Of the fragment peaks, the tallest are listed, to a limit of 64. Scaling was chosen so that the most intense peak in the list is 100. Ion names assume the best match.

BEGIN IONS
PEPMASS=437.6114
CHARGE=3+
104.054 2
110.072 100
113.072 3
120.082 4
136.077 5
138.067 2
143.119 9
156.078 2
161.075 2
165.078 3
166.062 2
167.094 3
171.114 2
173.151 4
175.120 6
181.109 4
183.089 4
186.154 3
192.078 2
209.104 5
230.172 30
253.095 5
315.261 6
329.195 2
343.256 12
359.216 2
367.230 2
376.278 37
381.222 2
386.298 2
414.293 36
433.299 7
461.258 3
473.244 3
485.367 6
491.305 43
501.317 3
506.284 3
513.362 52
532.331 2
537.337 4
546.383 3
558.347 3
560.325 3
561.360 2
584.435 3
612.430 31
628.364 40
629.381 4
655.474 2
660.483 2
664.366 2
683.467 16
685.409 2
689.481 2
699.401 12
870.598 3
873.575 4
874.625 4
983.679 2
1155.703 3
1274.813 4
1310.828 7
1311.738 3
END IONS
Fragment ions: 376.28 is y1; 491.31 is y2; 628.36 is y3; 699.40 is y4; 343.26 is b1; 414.29 is b2; 513.36 is b3; 612.43 is b4; 683.47 is b5; 315.26 is a1; 386.30 is a2; 485.37 is a3; 584.44 is a4; 655.47 is a5; 1310.83 is p; 143.12 is int(AV-CO); 171.11 is int(AV); 181.11 is int(AH-CO); 209.10 is int(AH); 253.10 is int(HD); 110.07 is imm(H); 230.17 is cleaved tag
Likeliest peptide: [TMT6plex]-IAVVAHDK[TMT6plex]
Probability correct: 0.99
Monoisotopic mass: 1309.8124 Da
Error: +0.0 ppm
Matched intensity: 78%
Bond coverage: 7 of 7
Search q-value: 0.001
Residues the ladder does not order: none

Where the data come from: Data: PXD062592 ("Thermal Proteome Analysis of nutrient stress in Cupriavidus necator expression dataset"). Sample from Cupriavidus necator H16. Experimental condition: strain: H16; material: cells. Protease used: trypsin. MS/MS acquired on Q Exactive. The peak lists were processed by MaxQuant, which moves fragments of known charge to their 1+ m/z.